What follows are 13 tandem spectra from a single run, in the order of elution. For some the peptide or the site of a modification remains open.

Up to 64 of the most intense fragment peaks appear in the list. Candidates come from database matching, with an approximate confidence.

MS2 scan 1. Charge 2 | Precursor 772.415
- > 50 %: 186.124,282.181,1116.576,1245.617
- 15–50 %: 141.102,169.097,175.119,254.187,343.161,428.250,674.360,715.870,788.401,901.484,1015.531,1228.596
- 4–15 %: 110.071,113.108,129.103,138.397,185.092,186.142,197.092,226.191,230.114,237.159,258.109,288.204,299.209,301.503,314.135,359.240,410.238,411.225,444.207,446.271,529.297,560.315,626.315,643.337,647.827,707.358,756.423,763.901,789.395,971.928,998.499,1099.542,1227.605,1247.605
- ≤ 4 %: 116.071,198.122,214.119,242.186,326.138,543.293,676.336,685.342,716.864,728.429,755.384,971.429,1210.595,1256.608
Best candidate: LK(+57.02)ETNLNNNSALR - 70%
Neutral mass: 1542.815 Da
Fragment assignments: y11 1245.617, y10 1116.576, b2-NH3 282.181, y7 788.401, y9 1015.531, y1 175.119, y8 901.484, y12++ 715.870, b3 428.250, y11-NH3 1228.596, y6 674.360, y11-H2O 1227.605, b2 299.209, b6 756.423, y4 446.271, parent-NH3++ 763.901, y5 560.315, y2 288.204, b5 643.337, y3 359.240, y12-NH3++ 707.358, y9-NH3 998.499, b3-NH3 411.225, y10-NH3 1099.542, b3-H2O 410.238, b5-NH3 626.315, b4 529.297, a6 728.429, y5-NH3 543.293

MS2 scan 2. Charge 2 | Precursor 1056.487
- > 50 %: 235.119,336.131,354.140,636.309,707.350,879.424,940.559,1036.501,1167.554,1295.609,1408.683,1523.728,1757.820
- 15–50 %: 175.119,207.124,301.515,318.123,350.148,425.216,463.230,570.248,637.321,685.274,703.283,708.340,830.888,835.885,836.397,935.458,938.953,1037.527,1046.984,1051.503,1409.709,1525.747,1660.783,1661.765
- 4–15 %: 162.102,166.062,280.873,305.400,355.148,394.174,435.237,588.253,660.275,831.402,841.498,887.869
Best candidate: ESHPHDIQMTVEAPNYSR via the M+1 peak - 99%
Calculated mass: 2109.9538 Da
Bond coverage: 13 of 17
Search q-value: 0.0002
Neutral mass: 2110.959 Da (M+1 peak)
Fragment assignments: y15 1757.820, internal HP 235.119, b3-H2O 336.131, y12 1408.683, y11 1295.609, y6 707.350, y5 636.309, y13 1523.728, y9 1036.501, b3 354.140, y10 1167.554, y15++ 879.424, y7 836.397, y1 175.119, b6-H2O 685.274, y14 1660.783, internal PHD 350.148, parent-H2O++ 1046.984, b6 703.283, y16-H2O++ 938.953, internal PHDI 463.230, y8 935.458, b5-H2O 570.248, y14++ 830.888, internal HP-CO 207.124, y3 425.216, b5 588.253

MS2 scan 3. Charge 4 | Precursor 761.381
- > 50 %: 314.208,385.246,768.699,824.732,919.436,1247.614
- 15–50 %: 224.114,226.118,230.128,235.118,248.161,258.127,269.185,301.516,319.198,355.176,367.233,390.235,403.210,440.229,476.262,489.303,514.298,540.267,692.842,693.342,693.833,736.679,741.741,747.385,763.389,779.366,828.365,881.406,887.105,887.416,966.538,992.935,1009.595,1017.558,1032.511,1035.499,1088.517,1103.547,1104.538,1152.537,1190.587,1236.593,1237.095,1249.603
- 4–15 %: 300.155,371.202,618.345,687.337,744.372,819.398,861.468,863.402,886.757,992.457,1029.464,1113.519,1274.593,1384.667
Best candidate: SIIAWPAPHAQNTEAAHGSALGDEEVAATK - 80% / SIIAWPAPHAQNTEAAHGSALGEDEVAATK - 15%
Neutral mass: 3041.495 Da
Fragment assignments for the first candidate: b3 314.208, y13 1247.614, y23+++ 768.699, y25+++ 824.732, y9 919.436, b4 385.246, internal PH 235.118, y2 248.161, y4 390.235, y21++ 1035.499, y25++ isotope 1237.095, y3 319.198, y14++ isotope 693.342, internal AWP 355.176, y14++ 692.842, y23++ 1152.537, y10 1032.511, y7 747.385, y12 1190.587, b4-H2O 367.233, y5 489.303, y11 1103.547, internal PAPH 403.210, y25++ 1236.593, y26+++ 886.757, y17-H2O++ 819.398, internal EVA 300.155, y6 618.345, y14 1384.667

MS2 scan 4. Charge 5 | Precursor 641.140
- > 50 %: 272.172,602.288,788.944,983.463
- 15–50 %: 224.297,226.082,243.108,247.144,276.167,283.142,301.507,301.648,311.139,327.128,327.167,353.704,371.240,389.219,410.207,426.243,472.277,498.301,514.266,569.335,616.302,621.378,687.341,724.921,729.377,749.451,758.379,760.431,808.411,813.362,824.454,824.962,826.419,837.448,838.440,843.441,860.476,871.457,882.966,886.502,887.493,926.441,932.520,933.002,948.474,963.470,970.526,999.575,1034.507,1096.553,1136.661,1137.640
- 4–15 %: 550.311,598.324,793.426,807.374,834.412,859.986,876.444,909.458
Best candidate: AASGAHGFNIGLNQGSAAGAGIAAHLHQHIVPR via the M+1 peak - 98%
Calculated mass: 3199.6500 Da
Bond coverage: 16 of 32
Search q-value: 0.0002
Neutral mass: 3200.664 Da (M+1 peak)
Fragment assignments: y2 272.172, y15++ 788.944, b11 983.463, y7 886.502, y13++ 724.921, b9 813.362, y16++ isotope 824.962, y16++ 824.454, y3 371.240, y14++ 760.431, y5 621.378, y8 999.575, y6 749.451, b10 926.441, y9 1136.661, b12 1096.553, y17++ 859.986

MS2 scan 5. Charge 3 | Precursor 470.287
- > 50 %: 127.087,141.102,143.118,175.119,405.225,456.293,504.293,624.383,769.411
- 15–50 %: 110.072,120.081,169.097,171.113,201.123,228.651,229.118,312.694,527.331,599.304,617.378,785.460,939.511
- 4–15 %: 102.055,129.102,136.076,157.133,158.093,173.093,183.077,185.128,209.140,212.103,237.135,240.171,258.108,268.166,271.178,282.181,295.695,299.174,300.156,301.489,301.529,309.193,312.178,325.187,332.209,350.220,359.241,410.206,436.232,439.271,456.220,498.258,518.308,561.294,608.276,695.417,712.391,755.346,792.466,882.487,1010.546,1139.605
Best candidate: (+57.02)-PLHVLPAPAPALR - 70%
Neutral mass: 1407.839 Da
Fragment assignments: y4 456.293, y6 624.383, a1 127.087, b4 504.293, b3 405.225, internal PA-CO 141.102, y1 175.119, b5 617.378, internal PA 169.097, imm H 110.072, y4++ 228.651, y5 527.331, y6++ 312.694, b7 785.460, y8 792.466, y4-NH3 439.271, internal HV 237.135, internal AL-CO 157.133, internal LHV 350.220, y3 359.241, y2-NH3 271.178, b5++ 309.193, b2 268.166, y7 695.417, y1-NH3 158.093, a2 240.171, internal LPA 282.181, internal HV-CO 209.140, internal AL 185.128

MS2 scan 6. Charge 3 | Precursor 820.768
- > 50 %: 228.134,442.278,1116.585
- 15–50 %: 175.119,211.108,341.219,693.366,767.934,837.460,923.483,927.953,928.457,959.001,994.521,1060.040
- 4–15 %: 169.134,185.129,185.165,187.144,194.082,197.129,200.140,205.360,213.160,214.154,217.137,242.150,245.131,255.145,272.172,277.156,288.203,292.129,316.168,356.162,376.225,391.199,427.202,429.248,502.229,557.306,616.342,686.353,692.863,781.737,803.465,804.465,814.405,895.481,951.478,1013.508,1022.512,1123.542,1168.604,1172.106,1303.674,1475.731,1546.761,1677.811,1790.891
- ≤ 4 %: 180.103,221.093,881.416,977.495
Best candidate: VQLMAAGDTLRPLAAHQEDGIPR via the M+1 peak - 99%
Calculated mass: 2458.2751 Da
Bond coverage: 14 of 22
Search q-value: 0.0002
Neutral mass: 2459.282 Da (M+1 peak)
Fragment assignments: b2 228.134, y4 442.278, y21++ 1116.585, y20++ 1060.040, b3 341.219, y19++ 994.521, y18++ 959.001, b2-NH3 211.108, y15++ 837.460, y17++ 923.483, y1 175.119, y2 272.172, y12 1303.674, y2-NH3 255.145, y5 557.306, internal QL-CO 214.154, internal LM 245.131, y7 814.405, internal QL 242.150, internal LMA 316.168, internal LM-CO 217.137, y9 1022.512, y22-NH3++ 1172.106, internal LA 185.129, y6 686.353, a2 200.140

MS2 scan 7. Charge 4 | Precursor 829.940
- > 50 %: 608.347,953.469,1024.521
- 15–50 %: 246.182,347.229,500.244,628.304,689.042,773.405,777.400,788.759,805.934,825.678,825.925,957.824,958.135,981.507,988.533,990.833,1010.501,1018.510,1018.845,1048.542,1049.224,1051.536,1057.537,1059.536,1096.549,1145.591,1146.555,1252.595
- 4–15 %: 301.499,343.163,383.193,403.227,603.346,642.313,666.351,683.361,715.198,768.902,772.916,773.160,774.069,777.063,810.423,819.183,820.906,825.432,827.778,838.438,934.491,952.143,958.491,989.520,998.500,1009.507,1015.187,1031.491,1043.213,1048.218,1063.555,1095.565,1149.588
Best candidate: IDRDQPLN(+0.98)GLELGERPAPEARPGWTTVTVK - 85%
Calculated mass: 3315.7212 Da
Bond coverage: 13 of 29
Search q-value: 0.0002
Neutral mass: 3315.731 Da
Fragment assignments: b8 953.469, y11++ 608.347, b28+++ 1024.521, y22+++ 788.759, b19++ 1051.536, y2 246.182, b4 500.244, y3 347.229, b29+++ 1057.537, parent-NH3++++ 825.678, b21+++ isotope 777.400, b5 628.304, b11 1252.595, parent-NH3++++ isotope 825.925, y9 988.533, b9 1010.501, b27+++ 990.833, b26+++ 957.824, y19+++ 689.042, y21-NH3++ 1145.591, b21+++ 777.063, parent-H2O++++ 825.432, b7 838.438, internal PLN(+0.98)G 383.193, b12++ 683.361

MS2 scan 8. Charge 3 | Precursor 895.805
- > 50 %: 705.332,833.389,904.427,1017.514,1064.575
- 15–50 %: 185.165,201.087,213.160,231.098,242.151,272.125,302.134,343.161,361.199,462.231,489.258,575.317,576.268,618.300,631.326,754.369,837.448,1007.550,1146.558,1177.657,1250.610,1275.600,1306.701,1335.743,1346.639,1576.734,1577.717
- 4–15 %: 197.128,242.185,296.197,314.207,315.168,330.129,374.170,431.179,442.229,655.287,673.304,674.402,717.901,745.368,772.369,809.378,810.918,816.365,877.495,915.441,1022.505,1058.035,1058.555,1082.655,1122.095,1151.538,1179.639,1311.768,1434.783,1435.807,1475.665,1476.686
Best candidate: AEAAVKAEHDEVKELGGLYVLGTER via the M+1 peak - 99%
Calculated mass: 2683.3817 Da
Bond coverage: 15 of 24
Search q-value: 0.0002
Neutral mass: 2684.393 Da (M+1 peak)
Fragment assignments: y10 1064.575, y11 1177.657, b2 201.087, b3 272.125, y12 1306.701, b4 343.161, y7 837.448, y9 1007.550, b14++ 754.369, b11++ 576.268, y4 462.231, y5 575.317, internal AAV 242.151, b12 1250.610, b14-H2O++ 745.368, y13++ 717.901, b15++ 810.918, y13 1434.783, y20++ 1122.095, b11 1151.538, a4 315.168, b10 1022.505, y19++ 1058.035, b5 442.229

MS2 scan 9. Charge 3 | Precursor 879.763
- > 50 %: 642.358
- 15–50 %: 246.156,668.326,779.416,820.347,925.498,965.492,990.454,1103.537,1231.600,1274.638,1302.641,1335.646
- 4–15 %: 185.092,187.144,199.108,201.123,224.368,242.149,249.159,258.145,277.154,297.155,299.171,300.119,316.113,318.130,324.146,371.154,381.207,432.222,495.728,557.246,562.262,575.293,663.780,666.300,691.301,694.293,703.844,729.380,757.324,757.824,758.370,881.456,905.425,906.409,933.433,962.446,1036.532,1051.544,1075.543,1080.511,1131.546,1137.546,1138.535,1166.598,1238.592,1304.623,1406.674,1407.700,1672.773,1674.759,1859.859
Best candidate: no confident match
Neutral mass: 2636.267 Da

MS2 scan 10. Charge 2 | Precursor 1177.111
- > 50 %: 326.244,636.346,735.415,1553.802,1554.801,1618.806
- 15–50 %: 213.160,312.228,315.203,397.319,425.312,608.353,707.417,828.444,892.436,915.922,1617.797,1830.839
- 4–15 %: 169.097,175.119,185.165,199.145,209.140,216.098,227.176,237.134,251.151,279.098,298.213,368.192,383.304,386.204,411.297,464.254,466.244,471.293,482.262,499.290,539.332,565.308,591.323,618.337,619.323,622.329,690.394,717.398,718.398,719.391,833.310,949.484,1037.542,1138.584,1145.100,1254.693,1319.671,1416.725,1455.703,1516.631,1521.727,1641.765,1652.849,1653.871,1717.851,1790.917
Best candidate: GITNLHVPSDVIVDASM(+15.99)PAMIR via the M+1 peak - 60% / GITNLHVPSDVIVDASMPAM(+15.99)IR via the M+1 peak - 30%
Neutral mass: 2352.207 Da (M+1 peak)
Fragment assignments for the first candidate: y15-CH4SO isotope 1554.801, b7 735.415, y15-CH4SO 1553.802, y15 isotope 1618.806, b6 636.346, y15 1617.797, a6 608.353, a7 707.417, y8-CH4SO 828.444, internal VIV 312.228, y8 892.436, b5 499.290, b6-NH3 619.323, y1 175.119, b5-NH3 482.262, b6-H2O 618.337, a5 471.293, b4 386.204, y12-CH4SO 1254.693, b4-H2O 368.192, internal TNLH 466.244

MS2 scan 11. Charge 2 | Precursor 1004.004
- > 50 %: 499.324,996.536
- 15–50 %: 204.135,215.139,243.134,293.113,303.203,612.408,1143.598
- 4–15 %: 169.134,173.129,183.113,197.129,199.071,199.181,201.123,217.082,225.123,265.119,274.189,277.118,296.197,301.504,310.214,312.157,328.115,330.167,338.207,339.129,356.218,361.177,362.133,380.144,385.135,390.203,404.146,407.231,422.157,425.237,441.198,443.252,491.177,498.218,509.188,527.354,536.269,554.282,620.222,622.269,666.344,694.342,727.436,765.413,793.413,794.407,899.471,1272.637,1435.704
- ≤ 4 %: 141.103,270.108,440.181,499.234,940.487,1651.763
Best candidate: unassigned
Neutral mass: 2005.993 Da

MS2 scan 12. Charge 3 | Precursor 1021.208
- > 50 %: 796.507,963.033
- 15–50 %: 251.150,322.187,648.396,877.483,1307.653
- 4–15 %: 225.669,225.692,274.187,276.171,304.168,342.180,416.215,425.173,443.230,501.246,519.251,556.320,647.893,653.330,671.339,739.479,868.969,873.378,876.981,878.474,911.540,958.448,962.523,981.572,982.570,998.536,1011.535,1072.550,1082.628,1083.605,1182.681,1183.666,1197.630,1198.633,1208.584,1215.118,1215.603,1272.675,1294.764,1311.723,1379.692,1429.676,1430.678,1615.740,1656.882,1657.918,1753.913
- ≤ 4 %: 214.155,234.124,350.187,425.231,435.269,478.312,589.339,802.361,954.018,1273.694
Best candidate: IHALATGAKDDDVPPFTLDTADGPLLGALR via the M+1 peak - 90%
Calculated mass: 3059.5928 Da
Bond coverage: 13 of 29
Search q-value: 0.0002
Neutral mass: 3060.602 Da (M+1 peak)
Fragment assignments: y8 796.507, y17++ 877.483, b13 1307.653, b3 322.187, b2 251.150, y9 911.540, y11 1083.605, y10 982.570, y12 1198.633, internal PPFTLD 671.339, y7 739.479, b12 1208.584, y17-NH3++ 868.969, y13 1311.723, internal PPFT 443.230, internal PPF 342.180, y16 1656.882, y17 1753.913, b4 435.269, b6-H2O 589.339

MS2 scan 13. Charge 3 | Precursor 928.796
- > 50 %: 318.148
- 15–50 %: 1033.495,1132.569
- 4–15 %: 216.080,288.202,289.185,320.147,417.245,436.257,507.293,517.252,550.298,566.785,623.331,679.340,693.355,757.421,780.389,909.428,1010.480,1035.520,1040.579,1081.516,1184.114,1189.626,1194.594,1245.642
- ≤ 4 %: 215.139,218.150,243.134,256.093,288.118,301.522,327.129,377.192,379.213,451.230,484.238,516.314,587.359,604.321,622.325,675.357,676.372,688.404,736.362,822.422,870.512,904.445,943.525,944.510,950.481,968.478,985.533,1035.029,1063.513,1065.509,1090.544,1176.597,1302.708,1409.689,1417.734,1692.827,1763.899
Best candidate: DVVHVEGPAEVIEGSALATESADAFAAK via the M+1 peak - 99%
Calculated mass: 2782.3661 Da
Bond coverage: 20 of 27
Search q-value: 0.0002
Neutral mass: 2783.366 Da (M+1 peak)
Fragment assignments: b11 1132.569, b10 1033.495, y11 1081.516, y10 1010.480, b10++ 517.252, y8 780.389, b11++ 566.785, y12 1194.594, y5 507.293, b12++ 623.331, y9 909.428, y3 289.185, b6 679.340, b12 1245.642, y4 436.257, y7 693.355, b5 550.298, b4 451.230, b7 736.362, y2 218.150, internal IE 243.134, y6 622.325, y11-H2O 1063.513, b9 904.445, internal ESA 288.118, y15 1409.689, y12-H2O 1176.597, internal IE-CO 215.139

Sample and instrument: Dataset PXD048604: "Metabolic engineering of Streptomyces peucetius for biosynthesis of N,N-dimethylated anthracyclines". Species sampled: Streptomyces peucetius subsp. caesius. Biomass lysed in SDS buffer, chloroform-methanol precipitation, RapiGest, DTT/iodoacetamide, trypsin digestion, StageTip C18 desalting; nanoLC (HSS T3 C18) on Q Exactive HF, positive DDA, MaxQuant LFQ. Proteins were cut into peptides with trypsin. The instrument in this experiment was Q Exactive HF; ions were fragmented by HCD.